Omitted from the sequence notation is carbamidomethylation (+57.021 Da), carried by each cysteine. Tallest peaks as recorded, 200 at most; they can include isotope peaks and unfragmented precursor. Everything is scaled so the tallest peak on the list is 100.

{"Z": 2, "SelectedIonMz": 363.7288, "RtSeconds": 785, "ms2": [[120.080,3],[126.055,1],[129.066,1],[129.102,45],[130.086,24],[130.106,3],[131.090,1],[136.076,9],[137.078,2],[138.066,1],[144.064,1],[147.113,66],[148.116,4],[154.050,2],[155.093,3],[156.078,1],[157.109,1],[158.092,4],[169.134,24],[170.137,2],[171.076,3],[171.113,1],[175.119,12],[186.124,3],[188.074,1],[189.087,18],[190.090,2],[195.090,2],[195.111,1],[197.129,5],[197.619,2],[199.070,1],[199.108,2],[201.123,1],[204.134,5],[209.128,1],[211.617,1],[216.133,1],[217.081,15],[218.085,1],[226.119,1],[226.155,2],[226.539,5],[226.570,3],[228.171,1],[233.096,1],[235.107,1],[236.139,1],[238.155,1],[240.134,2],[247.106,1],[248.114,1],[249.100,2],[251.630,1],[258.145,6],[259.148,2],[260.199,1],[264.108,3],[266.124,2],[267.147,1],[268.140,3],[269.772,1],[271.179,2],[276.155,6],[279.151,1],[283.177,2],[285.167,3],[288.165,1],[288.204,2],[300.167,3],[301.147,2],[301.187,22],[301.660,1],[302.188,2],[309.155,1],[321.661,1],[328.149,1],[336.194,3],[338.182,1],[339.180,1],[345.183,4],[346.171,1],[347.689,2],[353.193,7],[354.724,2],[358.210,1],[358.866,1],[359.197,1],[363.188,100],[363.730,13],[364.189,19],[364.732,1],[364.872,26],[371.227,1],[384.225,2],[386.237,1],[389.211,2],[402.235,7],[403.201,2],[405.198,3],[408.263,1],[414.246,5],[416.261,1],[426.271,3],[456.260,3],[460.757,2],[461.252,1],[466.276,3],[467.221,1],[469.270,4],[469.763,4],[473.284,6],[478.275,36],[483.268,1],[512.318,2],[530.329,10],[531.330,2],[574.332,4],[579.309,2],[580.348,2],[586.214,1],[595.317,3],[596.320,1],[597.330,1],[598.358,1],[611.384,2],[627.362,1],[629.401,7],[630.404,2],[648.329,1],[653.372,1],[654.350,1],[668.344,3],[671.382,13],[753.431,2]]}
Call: PVKTPGK [99%]
PTMs: none
Formula: C33H59N9O9
Calculated monoisotopic mass: 725.4436 Da
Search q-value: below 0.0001
From protein: ABC-type dipeptide transport system, periplasmic component (Ferpe_1462, H9UDD8)
Protein positions: 420-426
Cleavage: one end was not made by the enzyme
Marked peaks: y1 at 147.11, y1-H2O at 129.10, a2 at 169.13, y1-NH3 at 130.09, y3 at 301.19, prec²⁺ at 363.73, y5 at 530.33, y6 at 629.40, y4 at 402.24, b2 at 197.13, y2 at 204.13, y1 M+1 at 148.12, y1-H2O M+1 at 130.11, b4 at 426.27, y2-H2O at 186.12, y3 M+1 at 302.19, y3-H2O at 283.18, y5 M+1 at 531.33, a2 M+1 at 170.14, y5-H2O at 512.32, y6 M+1 at 630.40, b6 at 580.35, y4-H2O at 384.23, y6-H2O at 611.38, prec-H2O²⁺ at 354.72, y1-NH3 M+1 at 131.09, b4-H2O at 408.26

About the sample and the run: The specimen is from Fervidobacterium pennivorans DSM 9078. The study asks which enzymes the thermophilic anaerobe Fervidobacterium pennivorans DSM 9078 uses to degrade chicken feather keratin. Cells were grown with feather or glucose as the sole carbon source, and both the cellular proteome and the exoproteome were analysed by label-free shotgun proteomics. Sample conditions: strain: DSM 9078; genome: CP003260. The enzyme used for digestion was trypsin. MS used: Orbitrap Exploris 480.